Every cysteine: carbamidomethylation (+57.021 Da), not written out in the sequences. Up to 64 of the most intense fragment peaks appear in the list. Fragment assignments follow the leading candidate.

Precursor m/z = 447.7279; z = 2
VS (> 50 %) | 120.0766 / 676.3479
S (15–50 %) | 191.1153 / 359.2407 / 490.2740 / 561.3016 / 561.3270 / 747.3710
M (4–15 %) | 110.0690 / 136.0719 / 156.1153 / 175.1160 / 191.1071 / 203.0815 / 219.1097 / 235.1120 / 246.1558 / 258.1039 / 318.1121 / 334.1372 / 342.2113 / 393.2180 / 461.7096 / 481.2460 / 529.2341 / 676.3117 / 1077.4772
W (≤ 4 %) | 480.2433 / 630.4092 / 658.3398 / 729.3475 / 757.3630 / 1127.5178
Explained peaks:
imm F: 120.0766
y1: 175.1160
a2: 191.1153
AM internal: 203.0815
b2: 219.1097
ADA internal: 258.1039
b3: 334.1372
y3-NH3: 342.2113
y3: 359.2407
y4: 490.2740
y5: 561.3270
y6-H2O: 658.3398
y6: 676.3479
y7: 747.3710
Best hit: FADAMAIR (prob. 0.99)
Formula: C39H63N11O11S | Precursor mass error: -1.9 ppm | Intensity explained: 73% | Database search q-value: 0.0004 | Neutral mass: 893.441 Da

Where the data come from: The digestion used trypsin. MS/MS acquired on TripleTOF 5600.